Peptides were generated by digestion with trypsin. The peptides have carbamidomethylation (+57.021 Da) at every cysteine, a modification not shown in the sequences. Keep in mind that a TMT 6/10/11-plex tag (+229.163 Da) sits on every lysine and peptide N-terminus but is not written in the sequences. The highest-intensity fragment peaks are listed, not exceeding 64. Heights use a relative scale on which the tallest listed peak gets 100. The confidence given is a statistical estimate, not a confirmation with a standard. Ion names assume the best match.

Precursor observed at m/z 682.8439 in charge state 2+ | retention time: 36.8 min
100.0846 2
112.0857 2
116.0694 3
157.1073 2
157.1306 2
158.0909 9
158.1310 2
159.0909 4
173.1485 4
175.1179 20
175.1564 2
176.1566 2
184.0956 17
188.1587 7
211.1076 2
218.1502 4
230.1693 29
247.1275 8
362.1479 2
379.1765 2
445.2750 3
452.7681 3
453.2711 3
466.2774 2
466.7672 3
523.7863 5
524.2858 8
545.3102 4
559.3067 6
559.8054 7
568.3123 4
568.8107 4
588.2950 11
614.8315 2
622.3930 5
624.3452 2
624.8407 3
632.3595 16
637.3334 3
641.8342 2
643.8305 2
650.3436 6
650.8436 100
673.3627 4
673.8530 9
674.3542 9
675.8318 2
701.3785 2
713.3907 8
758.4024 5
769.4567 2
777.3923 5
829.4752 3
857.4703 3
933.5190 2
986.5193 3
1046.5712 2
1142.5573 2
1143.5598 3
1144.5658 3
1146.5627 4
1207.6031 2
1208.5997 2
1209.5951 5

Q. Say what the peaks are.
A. 112.0857 = immonium R-NH3, 157.1073 = y1-H2O, 158.0909 = y1-NH3, 159.0909 = immonium W, 175.1179 = y1, 230.1693 = cleaved tag, 362.1479 = y3-NH3, 379.1765 = y3, 445.2750 = a2, 588.2950 = b3, 650.8436 = parent-CH4SO++, 673.8530 = parent-H2O++, 674.3542 = parent-H2O++ isotope, 701.3785 = b4, 713.3907 = y7-CH4SO, 758.4024 = b5, 777.3923 = y7, 829.4752 = a6, 857.4703 = b6, 986.5193 = b7

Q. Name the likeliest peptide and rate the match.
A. GWDLGVEGM(ox)R
Confidence: 99%

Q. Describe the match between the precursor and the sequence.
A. The deviation from the calculated m/z of 682.8451 is -1.8 ppm.

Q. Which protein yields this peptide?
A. peptidylprolyl isomerase (HaLaN_03064, A0A699YPQ0, Haematococcus lacustris), residues 254 to 263.

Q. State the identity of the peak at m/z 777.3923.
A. m/z 777.3923 represents y7, namely the last 7 residues (LGVEGMR), charge 1+.